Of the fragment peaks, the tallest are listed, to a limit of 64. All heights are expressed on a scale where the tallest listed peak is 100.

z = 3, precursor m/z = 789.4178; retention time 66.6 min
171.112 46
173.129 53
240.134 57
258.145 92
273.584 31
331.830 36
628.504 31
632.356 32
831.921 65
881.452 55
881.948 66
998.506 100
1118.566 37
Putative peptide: GLSISFVSTEEDEKVLKDIEK
Confidence: fairly high
Lower-ranked matches: none
Theoretical neutral mass: 2365.2264 Da | Explained intensity: 73% | Cleavages seen: 6 of 20 | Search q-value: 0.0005 | Source protein: ATP-dependent RNA helicase SUB2 (ASPBRDRAFT_129965, A0A1L9UE91) | Position in protein: 399-419 | Taxon: Aspergillus brasiliensis | Neutral mass: 2365.232 Da
Peak identities: 171.112 = b2 | 240.134 = b3-H2O | 258.145 = b3 | 632.356 = y5 | 831.921 = y14²⁺ | 881.452 = y15²⁺ | 881.948 = y15²⁺ 13C | 998.506 = y17²⁺

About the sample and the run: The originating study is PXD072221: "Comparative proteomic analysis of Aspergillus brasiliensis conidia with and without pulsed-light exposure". The sample was obtained from Aspergillus brasiliensis CBS 101740. Experimental condition: strain: CBS 101740; material: conidia; treatment: pulsed light; dose: 1.24 J/cm2. The protein sample was treated with trypsin for digestion. Instrument = Q Exactive HF.